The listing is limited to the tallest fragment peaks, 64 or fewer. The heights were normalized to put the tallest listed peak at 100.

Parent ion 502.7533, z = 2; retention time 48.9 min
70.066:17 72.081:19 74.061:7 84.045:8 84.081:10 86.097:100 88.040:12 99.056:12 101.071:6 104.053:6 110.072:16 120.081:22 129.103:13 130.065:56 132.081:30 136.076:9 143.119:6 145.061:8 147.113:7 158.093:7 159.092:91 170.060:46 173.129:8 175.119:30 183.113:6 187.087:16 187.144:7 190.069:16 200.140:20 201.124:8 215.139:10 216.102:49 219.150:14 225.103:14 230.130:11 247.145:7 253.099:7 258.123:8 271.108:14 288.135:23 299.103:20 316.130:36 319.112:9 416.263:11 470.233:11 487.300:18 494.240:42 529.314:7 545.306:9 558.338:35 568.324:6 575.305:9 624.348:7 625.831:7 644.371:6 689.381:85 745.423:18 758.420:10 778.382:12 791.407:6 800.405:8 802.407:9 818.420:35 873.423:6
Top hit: WEMAAQLR (confidence 99%)
Formula: C44H69N13O12S
Matched intensity: 45%
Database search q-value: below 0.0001
Protein: Neurofilament heavy polypeptide (Nefh, P19246)
Taxon: Mus musculus
Stretches of unproven order: Q6-L7
Identified fragments:
84.045  imm. E-H2O
86.097  imm. L/I
101.071  imm. Q
104.053  imm. M
158.093  y1-NH3+
159.092  imm. W
175.119  y1+
288.135  a2+
316.130  b2+
416.263  y3+
487.300  y4+
494.240  precursor-NH3++
558.338  y5+
689.381  y6+
800.405  y7-H2O+
818.420  y7+

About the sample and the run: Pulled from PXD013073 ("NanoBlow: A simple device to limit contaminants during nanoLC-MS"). Sample organism: Mus musculus. The study tests a simple gas-curtain device (NanoBlow) that keeps contaminant ions out of the mass spectrometer inlet during nanoLC-MS. A mouse brain tryptic digest was injected repeatedly at two peptide loads to follow contaminant build-up and peptide identifications over many injections. The digesting enzyme was trypsin. The peptide ions were fragmented by HCD; the mass spectrometer was Q Exactive.